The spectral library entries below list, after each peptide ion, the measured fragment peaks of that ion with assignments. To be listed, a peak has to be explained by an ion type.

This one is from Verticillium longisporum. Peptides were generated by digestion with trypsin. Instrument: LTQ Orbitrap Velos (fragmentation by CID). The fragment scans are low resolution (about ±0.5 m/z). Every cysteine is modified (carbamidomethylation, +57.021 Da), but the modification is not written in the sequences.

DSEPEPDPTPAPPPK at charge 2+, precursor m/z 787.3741
438.44	13	y4
439.35	5	y4 isotope
558.44	6	b5
622.09	100	y12^2+
677.63	12	y13-H2O^2+
686.64	6	y13^2+
729.95	6	y14^2+
804.51	12	y8
1016.55	38	y10
1136.61	13	b11
How sure: 98%

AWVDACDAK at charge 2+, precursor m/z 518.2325
230.29	8	a2
240.15	2	b2-H2O
258.01	43	b2
315.22	3	y3-H2O
357.15	11	b3
389.64	2	y7^2+
472.22	3	b4
482.79	3	y8^2+
493.35	4	y4
543.20	2	b5
564.32	6	y5
679.27	50	y6
778.37	100	y7
889.33	1	b8
How sure: 99%

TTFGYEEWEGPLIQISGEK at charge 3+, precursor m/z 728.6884
333.25	40	y3
402.27	5	y4-H2O
420.37	37	y4
492.79	43	y9^2+
521.33	50	y10^2+
533.24	30	y5
534.27	8	y5 isotope
552.20	11	b5-H2O
570.16	21	b5
571.23	4	b5 isotope
572.36	6	b9^2+
586.04	13	y11^2+
591.94	6	b10-H2O^2+
600.87	7	b10^2+
644.36	5	y6-NH3
649.29	4	b11^2+
661.41	54	y6
662.53	8	y6 isotope
679.00	17	y12^2+
699.12	15	b6
705.81	20	b12^2+
762.40	46	b13^2+
774.53	28	y7
775.50	8	y7 isotope
798.99	7	y14-H2O^2+
808.01	16	y14^2+
810.39	7	b7-H2O
826.85	8	b14^2+
828.25	21	b7
874.06	10	b15-H2O^2+
882.80	39	b15^2+
887.53	5	y8
917.57	27	b16-H2O^2+
926.54	100	b16^2+
982.41	5	y17-H2O^2+
984.62	18	y9
991.80	32	y17^2+
996.28	10	b8-H2O
1014.34	14	b8
1015.27	4	b8 isotope
1019.49	17	b18^2+
1041.59	28	y10
1042.65	8	y10 isotope
1143.35	35	b9
1144.49	12	b9 isotope
1200.44	15	b10
1201.41	8	b10 isotope
1523.73	9	b13
1524.63	9	b13 isotope
How sure: 99%

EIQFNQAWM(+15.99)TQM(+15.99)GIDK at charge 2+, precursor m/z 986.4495
432.49	23	y4
518.34	9	b4
579.39	28	y5
707.48	21	y6
742.40	15	b6-H2O
760.60	9	b6
801.35	12	y13^2+
808.47	100	y7
809.50	10	y7 isotope
813.27	58	b7-H2O
814.17	18	b7-H2O isotope
831.30	19	b7
865.35	58	y14^2+
937.63	10	y8-H2O
955.43	77	y8
1017.47	9	b8
1123.45	8	y9-H2O
1141.56	66	y9
1146.40	36	b9-H2O
1147.35	12	b9-H2O isotope
1164.40	19	b9
1212.47	44	y10
1247.62	12	b10-H2O
1340.49	17	y11
1393.59	10	b11
1454.67	22	y12
1522.49	9	b12-H2O
1601.65	21	y13
How sure: 99%

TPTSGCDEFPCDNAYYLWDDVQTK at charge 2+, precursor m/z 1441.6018
590.36	10	y5
705.37	15	y6
719.28	8	b7
830.35	7	b8-H2O
848.34	5	b8
891.36	20	y7
892.37	6	y7 isotope
967.31	3	a9
977.34	26	b9-H2O
995.39	26	b9
1004.59	28	y8
1167.48	31	y9
1168.52	5	y9 isotope
1248.69	5	y20^2+
1291.99	6	y21^2+
1342.47	5	y22^2+
1367.36	19	b12
1368.37	12	b12 isotope
1391.29	4	y23^2+
1401.89	5	y11
1402.76	4	y11 isotope
1515.67	27	y12
1516.69	9	y12 isotope
1535.52	5	b14-NH3
1552.57	8	b14
1630.83	4	y13
1697.56	6	b15-H2O
1715.63	12	b15
1716.74	3	b15 isotope
1860.74	8	b16-H2O
1878.51	6	b16
1879.60	3	b16 isotope
1887.84	100	y15
1888.75	52	y15 isotope
1973.76	5	b17-H2O
1991.72	15	b17
1992.69	4	b17 isotope
How sure: 99%